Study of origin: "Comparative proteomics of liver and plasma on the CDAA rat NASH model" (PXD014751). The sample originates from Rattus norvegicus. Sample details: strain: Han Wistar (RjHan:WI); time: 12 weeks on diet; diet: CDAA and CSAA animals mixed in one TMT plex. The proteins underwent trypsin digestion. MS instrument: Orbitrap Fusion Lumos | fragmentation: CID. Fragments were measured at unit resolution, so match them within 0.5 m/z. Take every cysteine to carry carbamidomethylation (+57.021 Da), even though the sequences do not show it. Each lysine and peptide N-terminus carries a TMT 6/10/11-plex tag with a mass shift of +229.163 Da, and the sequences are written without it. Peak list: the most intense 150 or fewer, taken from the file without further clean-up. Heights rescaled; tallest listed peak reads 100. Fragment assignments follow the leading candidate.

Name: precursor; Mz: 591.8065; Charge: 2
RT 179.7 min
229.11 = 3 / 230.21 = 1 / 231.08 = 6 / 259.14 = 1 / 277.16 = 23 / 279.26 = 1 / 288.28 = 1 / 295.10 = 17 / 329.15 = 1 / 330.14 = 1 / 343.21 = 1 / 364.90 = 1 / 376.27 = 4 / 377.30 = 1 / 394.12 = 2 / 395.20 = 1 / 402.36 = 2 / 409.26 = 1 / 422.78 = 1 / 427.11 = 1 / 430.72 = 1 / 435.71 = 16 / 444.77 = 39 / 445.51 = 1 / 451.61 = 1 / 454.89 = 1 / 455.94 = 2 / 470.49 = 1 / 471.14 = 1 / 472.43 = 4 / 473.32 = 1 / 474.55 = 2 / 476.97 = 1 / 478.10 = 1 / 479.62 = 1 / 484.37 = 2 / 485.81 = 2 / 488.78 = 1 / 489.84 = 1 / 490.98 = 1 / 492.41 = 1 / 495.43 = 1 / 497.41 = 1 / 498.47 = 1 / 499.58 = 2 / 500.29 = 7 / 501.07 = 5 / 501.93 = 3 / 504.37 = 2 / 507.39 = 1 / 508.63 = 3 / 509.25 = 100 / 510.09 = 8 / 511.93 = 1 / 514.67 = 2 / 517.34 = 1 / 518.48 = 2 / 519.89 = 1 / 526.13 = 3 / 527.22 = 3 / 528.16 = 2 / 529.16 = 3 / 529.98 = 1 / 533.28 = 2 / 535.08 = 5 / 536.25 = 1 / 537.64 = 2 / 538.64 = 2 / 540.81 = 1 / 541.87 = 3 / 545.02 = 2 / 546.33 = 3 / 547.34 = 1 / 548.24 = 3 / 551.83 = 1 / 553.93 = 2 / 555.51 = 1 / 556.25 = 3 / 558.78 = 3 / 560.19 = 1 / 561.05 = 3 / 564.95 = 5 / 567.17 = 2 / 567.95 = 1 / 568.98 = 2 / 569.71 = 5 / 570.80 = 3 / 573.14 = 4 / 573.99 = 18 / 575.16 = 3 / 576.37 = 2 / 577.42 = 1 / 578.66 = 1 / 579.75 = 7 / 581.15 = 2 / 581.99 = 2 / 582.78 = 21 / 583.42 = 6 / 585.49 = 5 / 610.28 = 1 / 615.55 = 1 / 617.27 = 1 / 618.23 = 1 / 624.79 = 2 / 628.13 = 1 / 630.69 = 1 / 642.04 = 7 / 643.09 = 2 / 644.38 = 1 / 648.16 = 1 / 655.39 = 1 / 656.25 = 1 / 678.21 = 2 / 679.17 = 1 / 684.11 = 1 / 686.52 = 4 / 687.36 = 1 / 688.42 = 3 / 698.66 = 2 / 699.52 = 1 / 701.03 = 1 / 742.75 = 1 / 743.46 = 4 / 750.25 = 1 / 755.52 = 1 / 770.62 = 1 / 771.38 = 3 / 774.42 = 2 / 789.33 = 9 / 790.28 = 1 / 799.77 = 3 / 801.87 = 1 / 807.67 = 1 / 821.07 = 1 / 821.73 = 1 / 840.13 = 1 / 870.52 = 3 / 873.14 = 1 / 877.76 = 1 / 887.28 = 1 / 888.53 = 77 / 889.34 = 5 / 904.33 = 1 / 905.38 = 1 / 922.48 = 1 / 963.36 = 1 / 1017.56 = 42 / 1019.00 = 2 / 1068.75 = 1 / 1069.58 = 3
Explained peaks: 295.10 (y2+) | 688.42 (b4+) | 789.33 (b5+) | 888.53 (b6+) | 1017.56 (b7+) | 277.16 (y2-H2O+) | 376.27 (y3-H2O+) | 771.38 (b5-H2O+) | 870.52 (b6-H2O+) | 582.78 (p-H2O++) | 377.30 (y3-H2O+ 13C) | 790.28 (b5+ 13C) | 889.34 (b6+ 13C)
Putative peptide: ITEDTVEF [very high, 98%]
Modifications: only the fixed ones; Share of listed intensity explained: 33%; Protein: ATP-binding cassette sub-family D member 3 (Abcd3, P16970); Measured neutral mass: 1181.598 Da; Peptide ends: one end was not made by the enzyme